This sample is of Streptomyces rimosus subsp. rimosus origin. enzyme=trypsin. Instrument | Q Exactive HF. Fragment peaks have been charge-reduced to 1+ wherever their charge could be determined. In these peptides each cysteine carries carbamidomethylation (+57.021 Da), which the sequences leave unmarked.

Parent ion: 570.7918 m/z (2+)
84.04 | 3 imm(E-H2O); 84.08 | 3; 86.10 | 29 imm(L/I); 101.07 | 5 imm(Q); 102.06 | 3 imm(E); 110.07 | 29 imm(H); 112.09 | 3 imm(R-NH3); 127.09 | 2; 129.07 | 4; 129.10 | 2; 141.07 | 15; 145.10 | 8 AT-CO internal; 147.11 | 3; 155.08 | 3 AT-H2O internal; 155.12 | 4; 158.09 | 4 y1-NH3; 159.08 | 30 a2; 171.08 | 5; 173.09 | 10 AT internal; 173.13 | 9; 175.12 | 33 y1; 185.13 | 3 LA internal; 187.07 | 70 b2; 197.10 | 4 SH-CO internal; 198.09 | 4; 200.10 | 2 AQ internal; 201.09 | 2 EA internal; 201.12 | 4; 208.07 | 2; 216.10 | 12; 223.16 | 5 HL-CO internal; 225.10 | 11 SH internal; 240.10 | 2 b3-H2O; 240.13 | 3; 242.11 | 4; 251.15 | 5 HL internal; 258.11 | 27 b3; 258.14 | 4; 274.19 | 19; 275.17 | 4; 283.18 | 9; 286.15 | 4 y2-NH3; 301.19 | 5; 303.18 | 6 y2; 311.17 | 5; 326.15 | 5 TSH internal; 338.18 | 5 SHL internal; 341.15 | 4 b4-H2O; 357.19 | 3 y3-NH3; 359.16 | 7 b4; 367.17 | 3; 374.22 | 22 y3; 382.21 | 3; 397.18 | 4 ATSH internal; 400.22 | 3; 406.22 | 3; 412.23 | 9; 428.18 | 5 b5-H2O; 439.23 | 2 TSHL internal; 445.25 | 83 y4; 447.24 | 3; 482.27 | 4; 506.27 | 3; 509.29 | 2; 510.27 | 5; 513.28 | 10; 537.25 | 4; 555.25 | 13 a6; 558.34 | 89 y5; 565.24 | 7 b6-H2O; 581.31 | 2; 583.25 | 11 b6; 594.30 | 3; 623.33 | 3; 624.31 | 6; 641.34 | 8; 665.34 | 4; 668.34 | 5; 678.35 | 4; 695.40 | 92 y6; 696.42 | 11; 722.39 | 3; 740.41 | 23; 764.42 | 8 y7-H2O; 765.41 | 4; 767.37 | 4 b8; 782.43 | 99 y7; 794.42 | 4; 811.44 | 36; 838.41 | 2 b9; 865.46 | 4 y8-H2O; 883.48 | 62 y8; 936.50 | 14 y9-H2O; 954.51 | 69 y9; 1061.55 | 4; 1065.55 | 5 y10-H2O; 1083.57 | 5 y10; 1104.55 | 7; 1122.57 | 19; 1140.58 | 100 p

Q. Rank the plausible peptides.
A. GEATSHLAAQR
Match probability: 99%
Alternative assignments: none

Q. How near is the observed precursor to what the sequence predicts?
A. The deviation from the calculated m/z of 570.7914 is +0.6 ppm.